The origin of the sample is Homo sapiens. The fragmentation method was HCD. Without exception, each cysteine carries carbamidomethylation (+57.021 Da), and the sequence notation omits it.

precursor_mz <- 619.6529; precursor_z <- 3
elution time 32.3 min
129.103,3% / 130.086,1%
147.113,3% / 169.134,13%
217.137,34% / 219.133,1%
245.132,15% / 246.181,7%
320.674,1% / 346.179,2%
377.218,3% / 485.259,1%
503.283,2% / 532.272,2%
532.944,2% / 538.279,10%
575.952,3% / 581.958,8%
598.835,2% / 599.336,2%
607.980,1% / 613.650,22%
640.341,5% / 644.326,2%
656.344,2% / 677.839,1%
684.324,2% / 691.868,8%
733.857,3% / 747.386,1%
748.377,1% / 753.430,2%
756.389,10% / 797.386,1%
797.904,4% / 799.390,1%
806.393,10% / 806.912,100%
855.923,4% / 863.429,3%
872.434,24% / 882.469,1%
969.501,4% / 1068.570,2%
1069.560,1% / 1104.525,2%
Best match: IMTEADKVSELHQEVK [0.99]
Chemical formula: C79H133N21O28S | Mass error: +1.0 ppm | Explained intensity: 90% | Backbone bonds with an ion: 14 of 15 | Protein match: Protein kinase C and casein kinase substrate in neurons protein 1 (PACSIN1, Q9BY11) | Location: 87-102 | Observed mass: 1855.937 Da | Stretches of unproven order: Q13-E14
Peak annotations: y1-H2O (129.10) | y1-NH3 (130.09) | y1 (147.11) | a2 (217.14) | b2 (245.13) | y2 (246.18) | y5^2+ (320.67) | b3 (346.18) | y6^2+ (377.22) | y8^2+ (485.26) | y4 (503.28) | y14^3+ (538.28) | y15^3+ (581.96) | y10^2+ (598.84) | y10^2+ isotope (599.34) | prec-H2O^3+ (613.65) | y5 (640.34) | y11^2+ (656.34) | b12^2+ (677.84) | y12^2+ (691.87) | y13-H2O^2+ (747.39) | y6 (753.43) | y13^2+ (756.39) | b14-H2O^2+ (797.39) | y14-H2O^2+ (797.90) | b14^2+ (806.39) | y14^2+ (806.91) | b15^2+ (855.92) | y15-H2O^2+ (863.43) | y15^2+ (872.43) | y7 (882.47) | y8 (969.50) | y9 (1068.57) | b10 (1104.53)